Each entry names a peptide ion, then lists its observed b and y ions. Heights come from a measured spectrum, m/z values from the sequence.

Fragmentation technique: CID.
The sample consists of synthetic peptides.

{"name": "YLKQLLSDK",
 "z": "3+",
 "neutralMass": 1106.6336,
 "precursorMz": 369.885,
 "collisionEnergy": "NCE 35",
 "masses": [147.11, 175.09, 231.63, 262.14, 267.16, 277.15, 288.17, 323.70, 349.17, 352.20, 380.24, 405.25, 416.25, 423.76, 462.26, 472.79, 481.27, 533.31, 575.34, 646.39, 703.40],
 "heights": [60, 20, 120, 30, 30, 190, 70, 230, 999, 110, 230, 50, 799, 10, 539, 430, 40, 150, 70, 290, 30],
 "ion": ["y1", "y3^2+", "y4^2+", "y2", "b4^2+", "b2", "y5^2+", "b5^2+", "y3", "y6^2+", "b6^2+", "b3", "y7^2+", "b7^2+", "y4", "y8^2+", "b8^2+", "b4", "y5", "b5", "y6"]}

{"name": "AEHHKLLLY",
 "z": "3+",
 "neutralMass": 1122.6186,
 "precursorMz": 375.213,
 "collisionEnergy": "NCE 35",
 "masses": [182.08, 201.09, 295.17, 415.24, 462.28, 471.78, 526.80],
 "heights": [180, 10, 20, 50, 130, 999, 20],
 "ion": ["y1", "b2", "y2", "b7^2+", "y7^2+", "b8^2+", "y8^2+"]}

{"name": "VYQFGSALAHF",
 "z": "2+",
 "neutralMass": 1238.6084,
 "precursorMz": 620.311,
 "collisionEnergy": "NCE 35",
 "masses": [263.14, 303.15, 374.18, 391.20, 487.27, 489.25, 537.77, 538.27, 558.30, 570.78, 595.29, 645.34, 682.32, 702.36, 753.36, 849.43, 866.44, 937.48, 977.48, 1074.54],
 "heights": [200, 100, 170, 420, 210, 310, 999, 739, 140, 180, 80, 140, 70, 509, 90, 719, 70, 60, 340, 220],
 "ion": ["b2", "y2", "y3", "b3", "y4", "y9^2+", "b10^2+", "b4", "y5", "y10^2+", "b5", "y6", "b6", "y7", "b7", "y8", "b8", "b9", "y9", "b10"]}

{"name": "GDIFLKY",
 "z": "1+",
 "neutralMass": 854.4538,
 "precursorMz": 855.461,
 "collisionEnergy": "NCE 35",
 "masses": [286.14, 310.18, 423.26, 433.21, 546.29, 570.33, 674.39, 683.41],
 "heights": [150, 190, 130, 470, 999, 90, 130, 639],
 "ion": ["b3", "y2", "y3", "b4", "b5", "y4", "b6", "y5"]}

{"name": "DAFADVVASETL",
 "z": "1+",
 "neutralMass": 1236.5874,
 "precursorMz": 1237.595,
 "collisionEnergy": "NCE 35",
 "masses": [520.20, 619.27, 718.40, 789.38, 833.43, 876.41, 1005.45, 1051.53, 1106.50],
 "heights": [10, 120, 300, 370, 20, 170, 330, 20, 999],
 "ion": ["b5", "b6", "y7", "b8", "y8", "b9", "b10", "y10", "b11"]}

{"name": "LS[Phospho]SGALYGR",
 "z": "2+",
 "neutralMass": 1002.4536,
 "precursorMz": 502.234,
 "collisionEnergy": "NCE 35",
 "masses": [175.12, 232.14, 254.65, 281.09, 318.68, 362.19, 368.12, 395.20, 425.14, 445.69, 496.18, 508.29, 579.32, 609.26, 636.35, 723.38, 772.33, 829.35, 890.38],
 "heights": [110, 450, 30, 250, 10, 80, 30, 999, 90, 210, 30, 539, 200, 60, 220, 569, 70, 60, 140],
 "ion": ["y1", "y2", "y4^2+", "b2", "y6^2+", "y7^2+", "b3", "y3", "b4", "y8^2+", "b5", "y4", "y5", "b6", "y6", "y7", "b7", "b8", "y8"]}

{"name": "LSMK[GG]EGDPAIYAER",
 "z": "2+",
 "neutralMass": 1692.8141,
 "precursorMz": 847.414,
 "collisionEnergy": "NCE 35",
 "masses": [304.16, 332.16, 375.20, 486.73, 538.26, 574.30, 651.35, 660.32, 681.84, 695.84, 703.34, 722.38, 747.36, 760.37, 790.87, 819.44, 875.39, 934.46, 972.45, 991.48, 1043.48, 1120.53, 1156.57, 1319.63, 1362.66, 1390.67, 1519.71],
 "heights": [30, 20, 110, 10, 589, 180, 100, 20, 849, 20, 220, 40, 360, 100, 460, 999, 440, 90, 20, 470, 60, 400, 340, 110, 40, 60, 40],
 "ion": ["y2", "b3", "y3", "b8^2+", "y4", "b4", "y5", "b11^2+", "y11^2+", "b12^2+", "b5", "y6", "y12^2+", "b6", "y13^2+", "y7", "b7", "y8", "b8", "y9", "b9", "y10", "b10", "b11", "y11", "b12", "b13"]}

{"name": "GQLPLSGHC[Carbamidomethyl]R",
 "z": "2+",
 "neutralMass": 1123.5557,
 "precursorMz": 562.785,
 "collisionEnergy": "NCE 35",
 "masses": [186.09, 299.17, 335.15, 365.18, 396.22, 413.70, 470.25, 472.21, 509.31, 529.23, 534.27, 596.34, 616.26, 653.36, 729.35, 790.42, 826.40, 939.48, 950.45],
 "heights": [180, 130, 50, 10, 10, 669, 400, 40, 30, 90, 50, 30, 140, 10, 50, 50, 999, 90, 20],
 "ion": ["b2", "b3", "y2", "y6^2+", "b4", "y7^2+", "y8^2+", "y3", "b5", "y4", "y9^2+", "b6", "y5", "b7", "y6", "b8", "y7", "y8", "b9"]}

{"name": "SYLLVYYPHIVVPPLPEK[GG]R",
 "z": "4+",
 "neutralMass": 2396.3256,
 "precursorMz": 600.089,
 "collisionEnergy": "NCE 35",
 "masses": [251.10, 322.18, 364.19, 417.26, 427.25, 466.95, 475.77, 477.27, 499.30, 525.31, 546.30, 553.65, 568.79, 574.84, 576.34, 608.01, 625.33, 631.39, 641.03, 643.35, 674.87, 678.72, 699.91, 716.42, 724.40, 739.40, 741.75, 748.44, 756.44, 770.77, 772.93, 821.46, 829.97, 853.49, 878.00, 911.50, 950.54, 961.04],
 "heights": [140, 160, 190, 20, 10, 30, 430, 160, 50, 30, 30, 110, 20, 30, 120, 90, 10, 50, 969, 230, 30, 939, 10, 999, 100, 50, 20, 70, 20, 10, 40, 20, 20, 30, 20, 70, 30, 50],
 "ion": ["b2", "y4^2+", "b3", "y2", "y6^2+", "y11^3+", "y7^2+", "b4", "y12^3+", "y8^2+", "y3", "y13^3+", "b9^2+", "y9^2+", "b5", "y14^3+", "b10^2+", "y10^2+", "y15^3+", "y4", "b11^2+", "y16^3+", "y11^2+", "y17^3+", "b12^2+", "b6", "b18^3+", "y12^2+", "y5", "y18^3+", "b13^2+", "b14^2+", "y13^2+", "y6", "b15^2+", "y14^2+", "y7", "y15^2+"]}

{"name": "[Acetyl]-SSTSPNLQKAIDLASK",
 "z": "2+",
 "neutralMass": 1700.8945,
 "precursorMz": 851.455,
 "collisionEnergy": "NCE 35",
 "masses": [305.18, 318.13, 405.16, 418.27, 493.25, 528.77, 533.29, 585.31, 600.85, 616.26, 642.83, 646.38, 649.38, 692.89, 699.37, 717.41, 729.34, 734.89, 743.42, 778.40, 786.93, 857.40, 973.57, 985.49, 1056.53, 1086.65, 1169.62, 1200.69, 1284.64, 1297.75, 1384.78, 1397.73, 1468.76, 1485.83, 1555.80],
 "heights": [120, 10, 40, 559, 20, 50, 300, 50, 40, 30, 20, 180, 999, 410, 70, 440, 180, 40, 130, 40, 200, 20, 200, 10, 200, 140, 260, 80, 799, 799, 140, 50, 50, 10, 30],
 "ion": ["y3", "b3", "b4", "y4", "b9^2+", "b10^2+", "y5", "b11^2+", "y11^2+", "b6", "b12^2+", "y6", "y12^2+", "y13^2+", "b13^2+", "y7", "b7", "b14^2+", "y14^2+", "b15^2+", "y15^2+", "b8", "y9", "b9", "b10", "y10", "b11", "y11", "b12", "y12", "y13", "b13", "b14", "y14", "b15"]}

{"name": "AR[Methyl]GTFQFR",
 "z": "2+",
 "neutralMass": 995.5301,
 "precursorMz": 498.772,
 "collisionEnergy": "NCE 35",
 "masses": [175.12, 242.16, 299.18, 322.19, 338.18, 349.68, 378.20, 400.23, 411.72, 450.25, 463.25, 547.30, 597.31, 675.36, 698.36, 755.38, 822.43],
 "heights": [200, 80, 20, 70, 50, 10, 30, 30, 50, 70, 50, 180, 110, 589, 150, 999, 430],
 "ion": ["y1", "b2", "b3", "y2", "b6^2+", "y5^2+", "y6^2+", "b4", "b7^2+", "y3", "y7^2+", "b5", "y4", "b6", "y5", "y6", "b7"]}

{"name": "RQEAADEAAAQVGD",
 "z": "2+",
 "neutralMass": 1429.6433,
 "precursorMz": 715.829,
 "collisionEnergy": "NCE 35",
 "masses": [285.17, 290.13, 400.68, 414.21, 418.19, 436.20, 471.72, 485.25, 489.23, 507.24, 556.28, 560.27, 571.27, 620.80, 631.30, 649.31, 671.31, 760.35, 800.35, 871.39, 875.37, 942.43, 946.41, 1013.46, 1017.45, 1141.52],
 "heights": [11, 126, 53, 32, 126, 21, 95, 53, 137, 273, 95, 95, 536, 999, 63, 400, 74, 32, 95, 189, 32, 305, 21, 337, 21, 389],
 "ion": ["b2", "y3", "b7^2+", "b3", "y4", "b8^2+", "b9^2+", "b4", "y5", "b10^2+", "b5", "y6", "b11^2+", "b12^2+", "y7", "b13^2+", "b6", "y8", "b7", "b8", "y9", "b9", "y10", "b10", "y11", "b11"]}

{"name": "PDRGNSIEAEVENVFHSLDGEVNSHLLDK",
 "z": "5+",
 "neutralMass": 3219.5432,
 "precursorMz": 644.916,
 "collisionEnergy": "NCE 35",
 "masses": [262.14, 270.63, 314.15, 356.70, 369.19, 370.69, 371.20, 375.22, 413.72, 426.21, 435.21, 463.26, 470.73, 521.93, 535.25, 540.25, 556.29, 570.95, 584.78, 598.95, 603.98, 613.80, 625.37, 627.28, 627.96, 685.00, 704.00, 706.33, 712.40, 713.86, 718.03, 723.01, 740.37, 761.04, 766.02, 782.39, 784.72, 826.44, 827.73, 855.93, 866.07, 869.41, 905.46, 925.51, 940.45, 941.44, 962.48, 997.98, 1027.00, 1069.49, 1076.54, 1141.06],
 "heights": [10, 20, 20, 240, 10, 60, 20, 10, 10, 50, 160, 50, 110, 30, 160, 40, 80, 70, 70, 10, 30, 40, 20, 120, 40, 370, 10, 30, 50, 40, 500, 20, 110, 260, 10, 50, 739, 50, 999, 90, 20, 70, 20, 20, 20, 10, 40, 20, 50, 10, 40, 20],
 "ion": ["y2", "b5^2+", "b6^2+", "y6^2+", "b3", "b7^2+", "y10^3+", "y3", "y7^2+", "b4", "b8^2+", "y8^2+", "b9^2+", "y14^3+", "b10^2+", "b5", "y10^2+", "y15^3+", "b11^2+", "b16^3+", "y16^3+", "y11^2+", "y5", "b6", "b17^3+", "y18^3+", "b19^3+", "b13^2+", "y6", "y13^2+", "y19^3+", "b20^3+", "b7", "y20^3+", "b21^3+", "y14^2+", "y21^3+", "y7", "y22^3+", "y15^2+", "b24^3+", "b8", "y16^2+", "y8", "b9", "b17^2+", "y17^2+", "b18^2+", "y18^2+", "b10", "y19^2+", "y20^2+"]}